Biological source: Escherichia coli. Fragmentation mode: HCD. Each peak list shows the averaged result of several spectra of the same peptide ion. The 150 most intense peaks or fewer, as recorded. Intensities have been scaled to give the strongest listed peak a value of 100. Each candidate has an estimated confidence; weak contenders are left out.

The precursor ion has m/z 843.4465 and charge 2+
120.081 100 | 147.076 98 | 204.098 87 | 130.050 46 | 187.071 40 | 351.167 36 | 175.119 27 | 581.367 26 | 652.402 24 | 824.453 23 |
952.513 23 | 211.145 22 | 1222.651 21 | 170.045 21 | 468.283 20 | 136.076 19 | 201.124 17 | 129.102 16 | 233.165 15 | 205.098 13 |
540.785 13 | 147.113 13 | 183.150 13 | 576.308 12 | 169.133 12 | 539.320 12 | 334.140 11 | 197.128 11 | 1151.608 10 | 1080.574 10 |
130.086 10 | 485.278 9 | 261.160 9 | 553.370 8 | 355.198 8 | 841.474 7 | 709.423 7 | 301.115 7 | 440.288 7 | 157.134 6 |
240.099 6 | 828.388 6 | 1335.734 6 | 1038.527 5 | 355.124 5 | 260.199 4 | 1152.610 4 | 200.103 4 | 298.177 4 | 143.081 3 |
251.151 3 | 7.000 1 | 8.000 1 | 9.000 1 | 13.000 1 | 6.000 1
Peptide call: IPISGIAGDQQAALFGQ
Conf.: very strong, 99%
Other candidates: none
Mods: none | Chemical formula: C75H120N20O24 | Cleavages seen: 13 of 16
Assigned peaks: F immonium (120.08), y1-NH3 (130.05), int. AA (143.08), y1 (147.08), a2 (183.15), y2-NH3 (187.07), int. QA (200.10), int. IS (201.12), y2 (204.10), int. FG (205.10), b2 (211.15), int. LF-CO (233.17), int. LF (261.16), int. PIS (298.18), int. GDQ (301.12), y3-NH3 (334.14), y3 (351.17), int. PISG (355.20), a5 (440.29), b5 (468.28), int. PISGIA (539.32), a6 (553.37), b6 (581.37), b7 (652.40), b8 (709.42), b9 (824.45), b10 (952.51), b11 (1080.57), b12 (1151.61), b12 isotope (1152.61), b13 (1222.65), b14 (1335.73)